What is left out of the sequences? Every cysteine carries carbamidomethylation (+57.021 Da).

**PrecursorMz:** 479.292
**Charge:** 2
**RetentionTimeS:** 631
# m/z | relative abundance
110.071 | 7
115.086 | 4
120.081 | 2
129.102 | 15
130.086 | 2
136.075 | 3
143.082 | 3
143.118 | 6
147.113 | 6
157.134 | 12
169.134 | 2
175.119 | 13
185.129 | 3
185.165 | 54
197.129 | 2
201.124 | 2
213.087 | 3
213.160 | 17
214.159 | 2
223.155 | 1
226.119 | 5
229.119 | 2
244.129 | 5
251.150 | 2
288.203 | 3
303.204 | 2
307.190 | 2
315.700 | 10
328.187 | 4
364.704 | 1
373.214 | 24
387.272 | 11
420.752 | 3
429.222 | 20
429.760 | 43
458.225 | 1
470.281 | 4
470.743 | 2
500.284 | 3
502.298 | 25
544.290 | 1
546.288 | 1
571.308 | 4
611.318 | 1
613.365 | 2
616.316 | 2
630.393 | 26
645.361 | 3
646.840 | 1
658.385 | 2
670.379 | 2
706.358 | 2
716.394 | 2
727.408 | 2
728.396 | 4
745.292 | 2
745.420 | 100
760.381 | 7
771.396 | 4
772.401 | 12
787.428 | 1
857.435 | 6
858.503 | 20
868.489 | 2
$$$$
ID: VLDKDVIR
Reliability: near certain, 99%
Monoisotopic mass: 956.5655 Da
Intensity explained: 71%
Backbone bonds with an ion: 7 of 7
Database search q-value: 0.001
Precursor neutral mass: 956.569 Da
Stretches of unproven order: none
Assignments:
- y1, 175.119
- a2, 185.165
- internal LD-CO, 201.124
- b2, 213.160
- internal LD, 229.119
- internal DK, 244.129
- y2, 288.203
- y5-NH3++, 307.190
- y5++, 315.700
- b3, 328.187
- y6-NH3++, 364.704
- y6++, 373.214
- y3, 387.272
- y7-H2O++, 420.752
- y7++, 429.760
- internal DKDV, 458.225
- parent-H2O++, 470.281
- y4, 502.298
- b5, 571.308
- y5-NH3, 613.365
- y5, 630.393
- b6, 670.379
- y6-H2O, 727.408
- y6-NH3, 728.396
- y6, 745.420
- y7, 858.503

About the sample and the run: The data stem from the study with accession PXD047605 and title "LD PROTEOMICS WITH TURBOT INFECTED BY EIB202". Derived from Scophthalmus maximus. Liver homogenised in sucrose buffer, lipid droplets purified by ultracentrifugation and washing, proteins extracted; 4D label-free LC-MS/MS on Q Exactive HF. Sample details: material: liver lipid droplets; time: 48 hours post-injection; treatment: PBS injection (control). enzyme=trypsin. MS instrument: Q Exactive HF | fragmentation: HCD.